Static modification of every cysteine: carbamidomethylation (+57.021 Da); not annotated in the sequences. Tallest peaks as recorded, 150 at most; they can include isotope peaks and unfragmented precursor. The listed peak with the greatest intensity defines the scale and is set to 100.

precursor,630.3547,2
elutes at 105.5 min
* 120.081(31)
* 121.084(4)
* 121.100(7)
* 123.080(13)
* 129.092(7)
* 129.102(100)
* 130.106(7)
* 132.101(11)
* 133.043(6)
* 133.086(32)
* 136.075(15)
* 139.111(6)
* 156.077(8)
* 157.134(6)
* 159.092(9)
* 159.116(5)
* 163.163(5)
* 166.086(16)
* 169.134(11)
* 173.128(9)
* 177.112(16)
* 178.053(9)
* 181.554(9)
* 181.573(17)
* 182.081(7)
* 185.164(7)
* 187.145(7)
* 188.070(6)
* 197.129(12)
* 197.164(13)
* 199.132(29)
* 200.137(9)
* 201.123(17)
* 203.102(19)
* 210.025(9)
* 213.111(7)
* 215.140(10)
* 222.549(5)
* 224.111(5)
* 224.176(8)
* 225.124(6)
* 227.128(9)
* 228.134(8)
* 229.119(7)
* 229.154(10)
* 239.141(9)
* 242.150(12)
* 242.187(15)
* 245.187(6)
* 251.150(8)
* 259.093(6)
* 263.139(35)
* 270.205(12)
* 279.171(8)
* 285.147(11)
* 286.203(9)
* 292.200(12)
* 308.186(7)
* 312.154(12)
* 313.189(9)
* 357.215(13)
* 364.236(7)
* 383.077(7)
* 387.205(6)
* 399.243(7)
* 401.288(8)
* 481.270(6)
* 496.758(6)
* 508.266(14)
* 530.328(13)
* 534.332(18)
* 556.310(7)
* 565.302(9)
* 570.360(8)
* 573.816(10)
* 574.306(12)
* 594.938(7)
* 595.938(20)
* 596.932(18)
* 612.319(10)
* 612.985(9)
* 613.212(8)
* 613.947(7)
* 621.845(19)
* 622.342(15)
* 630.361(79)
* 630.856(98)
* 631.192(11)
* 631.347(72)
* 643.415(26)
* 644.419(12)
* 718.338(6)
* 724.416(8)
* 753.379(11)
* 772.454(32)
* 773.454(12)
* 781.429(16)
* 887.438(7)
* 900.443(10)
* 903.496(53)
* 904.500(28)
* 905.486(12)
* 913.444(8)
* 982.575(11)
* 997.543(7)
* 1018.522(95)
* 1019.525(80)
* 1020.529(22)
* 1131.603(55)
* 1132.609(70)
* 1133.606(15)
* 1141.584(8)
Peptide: KLDMEIERIL, firm, 99%
Mass error: -0.5 ppm
Intensity explained: 33%
Source protein: Cytoplasmic dynein 1 heavy chain 1 (DYNC1H1, Q14204)
Precursor neutral mass: 1258.695 Da
Order not shown by the fragments: none
Assigned peaks: [(1018.522, "y8"), (1019.525, "y8 isotope"), (1132.609, "y9 isotope"), (1131.603, "y9"), (903.496, "y7"), (772.454, "y6"), (904.500, "y7 isotope"), (643.415, "y5"), (1020.529, "y8 2nd isotope"), (621.845, "prec-17^2"), (1133.606, "y9 2nd isotope"), (242.187, "b2"), (622.342, "prec-17^2 isotope"), (508.266, "b8^2"), (357.215, "b3"), (530.328, "y4"), (773.454, "y6 isotope"), (644.419, "y5 isotope"), (132.101, "y1"), (224.176, "b2-18"), (401.288, "y3"), (245.187, "y2")]

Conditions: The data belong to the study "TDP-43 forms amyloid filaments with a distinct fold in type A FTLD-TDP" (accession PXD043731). The sample material stems from Homo sapiens. Digestion enzyme: chymotrypsin. Data were collected with HCD fragmentation on Orbitrap Eclipse.